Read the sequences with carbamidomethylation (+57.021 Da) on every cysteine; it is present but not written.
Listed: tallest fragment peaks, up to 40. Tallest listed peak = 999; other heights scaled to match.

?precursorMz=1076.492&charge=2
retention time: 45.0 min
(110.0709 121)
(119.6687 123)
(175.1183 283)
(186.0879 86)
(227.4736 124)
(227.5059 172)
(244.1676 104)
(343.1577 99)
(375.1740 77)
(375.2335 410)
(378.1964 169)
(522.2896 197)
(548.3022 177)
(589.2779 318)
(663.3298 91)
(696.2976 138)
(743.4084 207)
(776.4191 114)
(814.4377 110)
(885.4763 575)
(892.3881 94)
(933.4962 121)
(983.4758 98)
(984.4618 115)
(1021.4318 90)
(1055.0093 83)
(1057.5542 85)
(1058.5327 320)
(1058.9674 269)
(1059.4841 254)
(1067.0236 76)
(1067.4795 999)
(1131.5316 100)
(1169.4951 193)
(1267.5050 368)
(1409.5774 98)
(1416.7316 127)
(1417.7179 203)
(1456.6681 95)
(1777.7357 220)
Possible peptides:
  GQVGGEINVEMDAAPGVDLSR with a potassium ion in place of a proton (+37.956 Da) (unlocalised), weak, 40%
  other, weak, 60%
Measured neutral mass: 2150.969 Da
Ion assignments:
175.1183  y1
186.0879  b2
343.1577  int. NVE
375.2335  y3
743.4084  y7
814.4377  y8
885.4763  y9
892.3881  b9
983.4758  y10-NH3
1021.4318  b10
1067.4795  parent-H2O++
1131.5316  y11
1267.5050  b12
1409.5774  b14
1456.6681  y14-NH3
1777.7357  b18

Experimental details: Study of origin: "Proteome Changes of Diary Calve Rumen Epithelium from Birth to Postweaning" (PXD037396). The sample analysed here came from Bos taurus. Proteolysis: trypsin. MS2 spectra: HCD, acquired on Q Exactive HF.